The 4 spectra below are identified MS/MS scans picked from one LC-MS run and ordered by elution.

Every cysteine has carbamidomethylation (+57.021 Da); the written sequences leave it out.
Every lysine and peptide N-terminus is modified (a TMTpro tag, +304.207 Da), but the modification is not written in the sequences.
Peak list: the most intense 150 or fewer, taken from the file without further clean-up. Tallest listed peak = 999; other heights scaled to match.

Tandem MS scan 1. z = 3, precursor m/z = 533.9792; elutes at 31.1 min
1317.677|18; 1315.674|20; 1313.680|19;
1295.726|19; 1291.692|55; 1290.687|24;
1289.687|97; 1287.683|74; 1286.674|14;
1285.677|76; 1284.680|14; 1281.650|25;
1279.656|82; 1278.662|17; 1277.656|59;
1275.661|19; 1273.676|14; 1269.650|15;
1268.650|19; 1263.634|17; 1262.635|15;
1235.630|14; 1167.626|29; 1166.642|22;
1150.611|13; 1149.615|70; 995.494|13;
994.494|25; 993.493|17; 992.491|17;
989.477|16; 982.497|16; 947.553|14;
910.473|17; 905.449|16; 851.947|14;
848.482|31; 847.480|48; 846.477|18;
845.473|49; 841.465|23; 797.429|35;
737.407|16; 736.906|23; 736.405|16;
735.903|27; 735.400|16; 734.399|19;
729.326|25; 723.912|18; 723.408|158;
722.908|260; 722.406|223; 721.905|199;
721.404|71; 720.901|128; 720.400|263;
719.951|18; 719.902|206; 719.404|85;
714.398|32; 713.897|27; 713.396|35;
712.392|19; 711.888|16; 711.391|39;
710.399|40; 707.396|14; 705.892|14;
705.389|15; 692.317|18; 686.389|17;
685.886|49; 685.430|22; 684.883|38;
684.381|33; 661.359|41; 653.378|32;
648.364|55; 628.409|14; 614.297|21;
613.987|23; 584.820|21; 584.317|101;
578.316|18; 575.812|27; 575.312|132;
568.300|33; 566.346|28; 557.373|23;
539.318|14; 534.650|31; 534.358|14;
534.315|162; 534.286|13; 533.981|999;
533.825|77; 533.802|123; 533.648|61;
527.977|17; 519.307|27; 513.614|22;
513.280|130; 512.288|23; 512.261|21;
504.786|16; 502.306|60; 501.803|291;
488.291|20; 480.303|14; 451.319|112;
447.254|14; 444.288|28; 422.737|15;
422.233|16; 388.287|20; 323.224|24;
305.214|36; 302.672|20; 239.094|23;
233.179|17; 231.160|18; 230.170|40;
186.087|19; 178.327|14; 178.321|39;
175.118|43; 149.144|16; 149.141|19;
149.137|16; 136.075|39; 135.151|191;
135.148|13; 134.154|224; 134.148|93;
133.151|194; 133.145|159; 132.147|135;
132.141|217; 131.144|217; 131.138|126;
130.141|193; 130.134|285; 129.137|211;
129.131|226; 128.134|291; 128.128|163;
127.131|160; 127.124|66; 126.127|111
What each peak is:
| m/z | ion |
|---|---|
| 126.13 | reporter ion |
| 127.12 | reporter ion |
| 127.13 | reporter ion |
| 128.13 | reporter ion |
| 128.13 | reporter ion |
| 129.13 | reporter ion |
| 129.14 | reporter ion |
| 130.13 | reporter ion |
| 130.14 | reporter ion |
| 131.14 | reporter ion |
| 131.14 | reporter ion |
| 132.14 | reporter ion |
| 132.15 | reporter ion |
| 133.15 | reporter ion |
| 133.15 | reporter ion |
| 134.15 | reporter ion |
| 134.15 | reporter ion |
| 135.15 | reporter ion |
| 135.15 | reporter ion |
| 231.16 | b1++ |
| 305.21 | cleaved tag |
| 323.22 | b3++ |
| 451.32 | y1 |
| 527.98 | precursor-H2O+++ |
| 533.98 | precursor+++ |
| 534.32 | precursor+++ 13C |
| 534.65 | precursor+++ 13C2 |
| 557.37 | b2-NH3 |
| 566.35 | y2 |
| 575.31 | b9++ |
| 575.81 | b9++ 13C |
| 628.41 | b3-NH3 |
| 653.38 | y3 |
| 685.43 | b4-NH3 |
| 710.40 | y4 |
| 797.43 | y5 |
| 947.55 | b7 |
| 1149.62 | b9 |
| 1150.61 | b9 13C |
Proposed peptide: RLAGTSGSDK
ID confidence: 0.90
Monoisotopic mass: 1598.9237 Da
Backbone bonds with an ion: 7 of 9

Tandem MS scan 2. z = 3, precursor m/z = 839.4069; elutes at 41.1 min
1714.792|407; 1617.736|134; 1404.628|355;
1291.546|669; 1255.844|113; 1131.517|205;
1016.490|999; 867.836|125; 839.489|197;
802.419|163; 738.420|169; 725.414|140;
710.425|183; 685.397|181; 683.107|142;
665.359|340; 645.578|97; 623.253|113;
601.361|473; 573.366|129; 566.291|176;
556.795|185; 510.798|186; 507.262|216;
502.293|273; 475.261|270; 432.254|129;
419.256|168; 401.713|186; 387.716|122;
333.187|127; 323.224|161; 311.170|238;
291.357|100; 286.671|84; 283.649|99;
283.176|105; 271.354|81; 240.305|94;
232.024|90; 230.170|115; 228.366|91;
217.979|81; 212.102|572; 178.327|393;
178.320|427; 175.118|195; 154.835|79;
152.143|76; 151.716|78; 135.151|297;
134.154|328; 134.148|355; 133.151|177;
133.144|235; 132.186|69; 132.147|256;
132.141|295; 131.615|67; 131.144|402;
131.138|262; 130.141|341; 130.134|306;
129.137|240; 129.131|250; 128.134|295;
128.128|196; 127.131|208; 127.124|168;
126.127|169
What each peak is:
| m/z | ion |
|---|---|
| 126.13 | reporter ion |
| 127.12 | reporter ion |
| 127.13 | reporter ion |
| 128.13 | reporter ion |
| 128.13 | reporter ion |
| 129.13 | reporter ion |
| 129.14 | reporter ion |
| 130.13 | reporter ion |
| 130.14 | reporter ion |
| 131.14 | reporter ion |
| 131.14 | reporter ion |
| 132.14 | reporter ion |
| 132.15 | reporter ion |
| 133.14 | reporter ion |
| 133.15 | reporter ion |
| 134.15 | reporter ion |
| 134.15 | reporter ion |
| 135.15 | reporter ion |
| 175.12 | y1 |
| 212.10 | internal-PN |
| 311.17 | internal-PNV |
| 333.19 | y3 |
| 401.71 | b4++ |
| 419.26 | b1 |
| 432.25 | y4 |
| 502.29 | b2-CH4SO |
| 507.26 | b6++ |
| 556.80 | b7++ |
| 566.29 | b2 |
| 601.36 | b3-CH4SO |
| 665.36 | b3 |
| 685.40 | y7 |
| 738.42 | b4-CH4SO |
| 802.42 | b4 |
| 1016.49 | y10 |
| 1131.52 | y11 |
| 1291.55 | y12 |
| 1404.63 | y13 |
| 1617.74 | y15 |
| 1714.79 | y16 |
Proposed peptide: NM[Oxidation]VHPNVICDGCNGPVVGTR
ID confidence: 0.99
Monoisotopic mass: 2515.2055 Da
Backbone bonds with an ion: 14 of 19

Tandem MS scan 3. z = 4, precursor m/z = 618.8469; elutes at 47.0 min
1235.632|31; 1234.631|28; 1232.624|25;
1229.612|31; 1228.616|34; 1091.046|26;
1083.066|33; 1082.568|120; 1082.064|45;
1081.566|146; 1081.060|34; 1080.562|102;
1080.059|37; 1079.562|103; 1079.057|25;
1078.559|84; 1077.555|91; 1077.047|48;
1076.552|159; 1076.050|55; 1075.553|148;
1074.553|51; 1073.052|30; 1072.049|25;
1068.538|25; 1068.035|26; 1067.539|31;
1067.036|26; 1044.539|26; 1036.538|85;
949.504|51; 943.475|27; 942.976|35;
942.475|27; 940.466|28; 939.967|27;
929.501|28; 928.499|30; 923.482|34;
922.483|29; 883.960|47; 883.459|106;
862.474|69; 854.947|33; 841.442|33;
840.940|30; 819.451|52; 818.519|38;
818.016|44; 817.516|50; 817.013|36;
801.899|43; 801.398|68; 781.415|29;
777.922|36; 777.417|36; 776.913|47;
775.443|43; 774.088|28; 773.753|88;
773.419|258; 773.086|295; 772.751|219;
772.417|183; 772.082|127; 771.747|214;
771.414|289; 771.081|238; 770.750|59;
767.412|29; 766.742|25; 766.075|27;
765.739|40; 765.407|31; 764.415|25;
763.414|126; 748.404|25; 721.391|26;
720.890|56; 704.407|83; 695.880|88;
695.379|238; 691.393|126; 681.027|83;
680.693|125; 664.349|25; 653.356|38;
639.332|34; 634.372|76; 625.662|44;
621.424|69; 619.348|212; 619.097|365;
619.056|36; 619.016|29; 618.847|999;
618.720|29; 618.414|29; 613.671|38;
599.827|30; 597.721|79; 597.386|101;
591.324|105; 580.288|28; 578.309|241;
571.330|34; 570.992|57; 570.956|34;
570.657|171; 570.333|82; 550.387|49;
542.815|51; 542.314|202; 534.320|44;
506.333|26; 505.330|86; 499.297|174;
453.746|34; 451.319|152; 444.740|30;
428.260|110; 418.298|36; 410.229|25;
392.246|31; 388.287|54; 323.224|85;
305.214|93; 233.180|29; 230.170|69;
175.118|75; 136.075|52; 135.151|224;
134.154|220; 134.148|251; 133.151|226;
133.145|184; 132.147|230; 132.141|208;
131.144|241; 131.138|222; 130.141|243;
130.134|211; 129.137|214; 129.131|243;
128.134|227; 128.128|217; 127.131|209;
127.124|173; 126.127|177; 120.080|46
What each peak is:
| m/z | ion |
|---|---|
| 126.13 | reporter ion |
| 127.12 | reporter ion |
| 127.13 | reporter ion |
| 128.13 | reporter ion |
| 128.13 | reporter ion |
| 129.13 | reporter ion |
| 129.14 | reporter ion |
| 130.13 | reporter ion |
| 130.14 | reporter ion |
| 131.14 | reporter ion |
| 131.14 | reporter ion |
| 132.14 | reporter ion |
| 132.15 | reporter ion |
| 133.15 | reporter ion |
| 133.15 | reporter ion |
| 134.15 | reporter ion |
| 134.15 | reporter ion |
| 135.15 | reporter ion |
| 136.08 | imm Y |
| 305.21 | cleaved tag |
| 392.25 | b1 |
| 451.32 | y1 |
| 505.33 | b2 |
| 506.33 | b2 13C |
| 542.31 | y6++ |
| 542.82 | y6++ 13C |
| 570.66 | y11+++ |
| 570.99 | y11+++ 13C |
| 571.33 | y11+++ 13C2 |
| 599.83 | y7++ |
| 613.67 | y12+++ |
| 618.85 | precursor++++ |
| 619.10 | precursor++++ 13C |
| 619.35 | precursor++++ 13C2 |
| 634.37 | b3 |
| 664.35 | y8++ |
| 695.38 | b9++ |
| 695.88 | b9++ 13C |
| 720.89 | y9++ |
| 721.39 | y9++ 13C |
| 763.41 | b4 |
| 764.42 | b4 13C |
| 776.91 | b10++ |
| 777.42 | b10++ 13C |
| 777.92 | b10++ 13C2 |
| 840.94 | b11++ |
| 841.44 | b11++ 13C |
Proposed peptide: SLEELRLEDYQANRK
ID confidence: 0.99
Monoisotopic mass: 2471.3629 Da
Backbone bonds with an ion: 11 of 14

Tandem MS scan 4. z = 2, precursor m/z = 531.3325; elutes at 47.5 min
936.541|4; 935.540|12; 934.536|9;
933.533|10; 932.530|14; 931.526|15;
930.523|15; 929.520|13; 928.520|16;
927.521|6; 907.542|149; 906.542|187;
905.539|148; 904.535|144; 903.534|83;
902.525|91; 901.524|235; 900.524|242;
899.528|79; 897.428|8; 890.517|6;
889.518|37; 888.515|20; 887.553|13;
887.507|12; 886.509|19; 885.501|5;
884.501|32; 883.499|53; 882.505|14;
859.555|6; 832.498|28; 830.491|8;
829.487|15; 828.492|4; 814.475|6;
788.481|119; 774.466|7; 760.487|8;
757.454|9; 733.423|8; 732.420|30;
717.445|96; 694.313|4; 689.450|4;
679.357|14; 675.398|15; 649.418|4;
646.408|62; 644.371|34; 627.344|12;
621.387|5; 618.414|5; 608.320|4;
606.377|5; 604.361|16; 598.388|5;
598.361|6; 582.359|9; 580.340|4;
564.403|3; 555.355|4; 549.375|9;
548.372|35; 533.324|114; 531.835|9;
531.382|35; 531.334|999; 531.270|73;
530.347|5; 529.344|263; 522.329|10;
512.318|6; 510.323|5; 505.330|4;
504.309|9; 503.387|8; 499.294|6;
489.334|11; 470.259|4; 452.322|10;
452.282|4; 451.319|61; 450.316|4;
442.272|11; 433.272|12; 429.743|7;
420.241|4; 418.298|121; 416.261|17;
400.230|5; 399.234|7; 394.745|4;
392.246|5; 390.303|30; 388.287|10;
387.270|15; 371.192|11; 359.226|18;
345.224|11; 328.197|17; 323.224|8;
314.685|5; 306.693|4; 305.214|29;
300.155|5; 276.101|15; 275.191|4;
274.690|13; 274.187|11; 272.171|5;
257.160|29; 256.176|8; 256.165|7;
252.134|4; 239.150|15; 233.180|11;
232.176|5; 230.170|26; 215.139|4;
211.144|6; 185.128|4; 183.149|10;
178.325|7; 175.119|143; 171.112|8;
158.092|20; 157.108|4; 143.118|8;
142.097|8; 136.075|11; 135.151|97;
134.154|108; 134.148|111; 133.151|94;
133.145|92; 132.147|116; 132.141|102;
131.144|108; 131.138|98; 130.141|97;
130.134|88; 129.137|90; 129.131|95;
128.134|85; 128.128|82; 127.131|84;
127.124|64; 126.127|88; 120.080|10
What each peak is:
| m/z | ion |
|---|---|
| 126.13 | reporter ion |
| 127.12 | reporter ion |
| 127.13 | reporter ion |
| 128.13 | reporter ion |
| 128.13 | reporter ion |
| 129.13 | reporter ion |
| 129.14 | reporter ion |
| 130.13 | reporter ion |
| 130.14 | reporter ion |
| 131.14 | reporter ion |
| 131.14 | reporter ion |
| 132.14 | reporter ion |
| 132.15 | reporter ion |
| 133.15 | reporter ion |
| 133.15 | reporter ion |
| 134.15 | reporter ion |
| 134.15 | reporter ion |
| 135.15 | reporter ion |
| 143.12 | internal-AV-CO |
| 157.11 | y1-H2O |
| 158.09 | y1-NH3 |
| 171.11 | internal-AV |
| 175.12 | y1 |
| 185.13 | internal-IA |
| 256.17 | internal-IAA |
| 256.18 | y2-H2O |
| 257.16 | y2-NH3 |
| 274.19 | y2 |
| 275.19 | y2 13C |
| 300.16 | internal-DIA |
| 305.21 | cleaved tag |
| 328.20 | y3-NH3 |
| 345.22 | y3 |
| 371.19 | internal-DIAA |
| 390.30 | a1 |
| 399.23 | y4-NH3 |
| 416.26 | y4 |
| 418.30 | b1 |
| 505.33 | a2 |
| 512.32 | y5-NH3 |
| 522.33 | precursor-H2O++ |
| 529.34 | y5 |
| 530.35 | y5 13C |
| 531.33 | precursor++ |
| 531.84 | precursor++ 13C |
| 533.32 | b2 |
| 618.41 | a3 |
| 627.34 | y6-NH3 |
| 644.37 | y6 |
| 646.41 | b3 |
| 689.45 | a4 |
| 717.45 | b4 |
| 760.49 | a5 |
| 788.48 | b5 |
| 859.56 | a6 |
| 887.55 | b6 |
Proposed peptide: LDIAAVR
ID confidence: 0.98
Monoisotopic mass: 1060.6565 Da
Backbone bonds with an ion: 6 of 6

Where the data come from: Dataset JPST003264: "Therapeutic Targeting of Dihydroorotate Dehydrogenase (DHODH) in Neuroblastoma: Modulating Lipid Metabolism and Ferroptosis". Biological source: Homo sapiens. Experimental condition: strain: SK-N-BE(2)C; material: cells; medium: DMEM with 10% fetal bovine serum; mixed conditions: Regorafenib vs DMSO vehicle, DHODH shRNA knockdown vs LacZ control; fraction: fraction 7. Protease: trypsin. Acquired on Orbitrap Fusion Lumos with HCD.